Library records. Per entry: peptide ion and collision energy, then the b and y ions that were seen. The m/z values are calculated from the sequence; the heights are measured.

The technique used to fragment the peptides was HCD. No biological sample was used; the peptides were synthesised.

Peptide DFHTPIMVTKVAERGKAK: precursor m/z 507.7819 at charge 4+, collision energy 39
147.113   100 y1 | 218.150   21 y2 | 251.108   8 b4++ | 263.103   5 b2 | 299.635   6 b5++ |
380.227   5 y7++ | 400.162   36 b3 | 429.761   25 y8++ | 493.809   21 y9++ | 501.209   46 b4 |
544.333   38 y10++ | 593.867   17 y11++ | 659.387   24 y12++ | 688.410   12 y6 | 711.346   27 b6 |
759.447   41 y7 | 858.516   51 y8 | 986.611   6 y9 | 1087.658   8 y10

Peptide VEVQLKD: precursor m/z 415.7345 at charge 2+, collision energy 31
229.118   100 b2 | 262.140   76 y2 | 328.187   7 b3 | 375.224   62 y3 | 503.282   26 y4 |
602.351   81 y5 | 731.393   47 y6

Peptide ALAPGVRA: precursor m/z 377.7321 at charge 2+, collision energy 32
185.128   53 b2 | 246.156   2 y2 | 250.153   59 y5++ | 256.166   4 b3 | 285.672   2 y6++ |
345.224   3 y3 | 402.246   38 y4 | 499.299   100 y5 | 570.336   48 y6 | 683.420   1 y7

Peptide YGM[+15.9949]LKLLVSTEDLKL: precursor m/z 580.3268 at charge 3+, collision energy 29
132.102   11 y1 | 221.092   13 b2 | 260.197   27 y2 | 359.703   9 y6++ | 361.699   7 b6++ |
368.127   24 b3 | 373.281   28 y3 | 403.219   7 y7++ | 418.241   14 b7++ | 452.753   3 y8++ |
467.775   5 b8++ | 481.212   13 b4 | 488.308   17 y4 | 511.291   6 b9++ | 609.307   8 b5 |
617.350   35 y5 | 629.884   3 y11++ | 683.850   3 b12++ | 686.427   5 y12++ | 718.398   33 y6 |
722.391   35 b6 | 759.944   9 y13++ | 788.455   26 y14++ | 805.430   100 y7 | 835.475   67 b7 |
904.499   25 y8 | 934.543   25 b8 | 1017.583   4 y9 | 1021.575   4 b9 | 1130.667   4 y10 |
1366.692   3 b12

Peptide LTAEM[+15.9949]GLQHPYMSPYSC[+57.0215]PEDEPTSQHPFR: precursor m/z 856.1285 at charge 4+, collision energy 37
175.119   25 y1 | 215.139   30 b2 | 278.653   2 y4++ | 286.176   4 b3 | 322.187   4 y2 |
386.198   4 y6++ | 415.219   8 b4 | 419.240   79 y3 | 436.722   3 y7++ | 485.249   21 y8++ |
499.242   2 b9++ | 556.299   29 y4 | 607.283   4 y10++ | 684.358   10 y5 | 720.331   20 y12++ |
771.390   17 y6 | 800.346   4 y13++ | 868.395   2 b15++ | 872.437   18 y7 | 897.385   2 y22+++ |
969.490   100 y8 | 973.921   2 y16++ | 1040.452   2 b18++ | 1098.533   29 y9 | 1213.560   25 y10 |
1342.602   11 y11 | 1345.574   2 y22++ | 1388.634   2 b12 | 1439.655   42 y12 | 1475.666   2 b13 |
1599.686   3 y13 | 1686.718   5 y14 | 1946.834   2 y16